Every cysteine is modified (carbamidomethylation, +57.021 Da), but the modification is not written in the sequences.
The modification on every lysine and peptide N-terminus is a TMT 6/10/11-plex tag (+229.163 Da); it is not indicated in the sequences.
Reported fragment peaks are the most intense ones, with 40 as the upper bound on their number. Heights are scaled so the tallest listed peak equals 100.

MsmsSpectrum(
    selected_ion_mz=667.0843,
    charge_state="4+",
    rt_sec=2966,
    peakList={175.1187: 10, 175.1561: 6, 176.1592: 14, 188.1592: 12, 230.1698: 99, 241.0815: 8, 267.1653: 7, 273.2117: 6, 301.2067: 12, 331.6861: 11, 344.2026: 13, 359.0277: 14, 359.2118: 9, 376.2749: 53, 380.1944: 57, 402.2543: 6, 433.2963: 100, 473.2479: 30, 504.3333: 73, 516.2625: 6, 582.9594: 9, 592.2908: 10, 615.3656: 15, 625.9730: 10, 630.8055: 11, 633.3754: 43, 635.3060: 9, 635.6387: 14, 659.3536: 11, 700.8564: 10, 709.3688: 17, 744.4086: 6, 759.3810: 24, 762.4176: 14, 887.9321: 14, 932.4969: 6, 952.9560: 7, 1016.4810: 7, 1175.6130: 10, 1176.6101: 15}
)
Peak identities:
ion	m/z
y(1)	376.2749
y(2)	433.2963
y(3)	504.3333
y(4)	633.3754
y(5)	762.4176
b(1)	359.2118
b(4)	759.3810
b(4)^2	380.1944
b(8)^2	709.3688
b(8)^3	473.2479
b(9)^3	516.2625
b(12)^2	887.9321
b(12)^3	592.2908
b(13)^3	635.3060
y(4)-H2O	615.3656
y(5)-H2O	744.4086
b(8)-NH3^2	700.8564
internal EDGK	659.3536
cleaved tag	230.1698
b(13)^3 iso1	635.6387
First choice: EREDGKEDEGGNEEEAGK
How sure: almost certain
Competing matches: nothing close
Modifications: only the fixed ones | Calculated monoisotopic mass: 2664.3083 Da | Mass error: -0.1 ppm | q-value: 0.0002 | Protein's organism: Homo sapiens | Precursor neutral mass: 2664.308 Da

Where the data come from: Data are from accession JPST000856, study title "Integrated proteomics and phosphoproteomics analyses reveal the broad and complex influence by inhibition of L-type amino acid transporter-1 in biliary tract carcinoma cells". This sample is of Homo sapiens origin. Recorded for this sample: strain: KKU-213; material: biliary tract cancer cells; extract: whole proteome. For digestion, trypsin was used. MS/MS acquired on Q Exactive.